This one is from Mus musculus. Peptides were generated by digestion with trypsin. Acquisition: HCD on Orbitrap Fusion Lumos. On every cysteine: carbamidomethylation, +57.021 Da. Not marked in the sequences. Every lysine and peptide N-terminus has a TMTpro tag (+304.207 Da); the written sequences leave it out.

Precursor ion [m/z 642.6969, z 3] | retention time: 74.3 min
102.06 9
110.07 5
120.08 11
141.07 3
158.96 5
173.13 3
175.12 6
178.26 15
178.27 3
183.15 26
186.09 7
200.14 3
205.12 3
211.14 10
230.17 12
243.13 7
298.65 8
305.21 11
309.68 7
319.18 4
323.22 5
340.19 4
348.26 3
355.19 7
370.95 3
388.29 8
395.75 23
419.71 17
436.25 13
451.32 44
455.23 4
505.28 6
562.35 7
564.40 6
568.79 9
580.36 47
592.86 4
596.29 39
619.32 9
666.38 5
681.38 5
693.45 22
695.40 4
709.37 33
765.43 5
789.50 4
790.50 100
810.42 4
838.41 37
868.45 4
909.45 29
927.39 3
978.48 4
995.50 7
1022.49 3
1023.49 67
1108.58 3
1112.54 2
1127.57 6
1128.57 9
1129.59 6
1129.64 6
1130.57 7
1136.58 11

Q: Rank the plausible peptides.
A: MCLEANIPLEK
Confidence in the match: 0.99
Also possible: nothing close

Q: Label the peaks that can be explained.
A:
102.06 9 Imm-E
110.07 5 unassigned
120.08 11 unassigned
141.07 3 unassigned
158.96 5 unassigned
173.13 3 unassigned
175.12 6 unassigned
178.26 15 unassigned
178.27 3 unassigned
183.15 26 int. IP-CO
186.09 7 int. AN
200.14 3 unassigned
205.12 3 unassigned
211.14 10 int. IP
230.17 12 unassigned
243.13 7 int. LE
298.65 8 unassigned
305.21 11 cleaved tag
309.68 7 unassigned
319.18 4 unassigned
323.22 5 unassigned
340.19 4 int. PLE
348.26 3 unassigned
355.19 7 unassigned
370.95 3 unassigned
388.29 8 unassigned
395.75 23 y4^2+
419.71 17 unassigned
436.25 13 b1
451.32 44 y1
455.23 4 unassigned
505.28 6 unassigned
562.35 7 y2-H2O
564.40 6 unassigned
568.79 9 unassigned
580.36 47 y2
592.86 4 unassigned
596.29 39 b2
619.32 9 unassigned
666.38 5 unassigned
681.38 5 a3
693.45 22 y3
695.40 4 unassigned
709.37 33 b3
765.43 5 unassigned
789.50 4 unassigned
790.50 100 y4
810.42 4 a4
838.41 37 b4
868.45 4 unassigned
909.45 29 b5
927.39 3 unassigned
978.48 4 unassigned
995.50 7 a6
1022.49 3 unassigned
1023.49 67 b6
1108.58 3 a7
1112.54 2 unassigned
1127.57 6 unassigned
1128.57 9 unassigned
1129.59 6 unassigned
1129.64 6 unassigned
1130.57 7 unassigned
1136.58 11 b7

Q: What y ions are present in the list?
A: y1, y2, y3 and y4.

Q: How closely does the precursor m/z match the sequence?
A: Using the theoretical m/z of 642.6943, one obtains an error of +4.0 ppm.

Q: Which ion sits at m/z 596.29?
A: The ion b2 accounts for m/z 596.29: the first 2 residues (MC), charge 1+.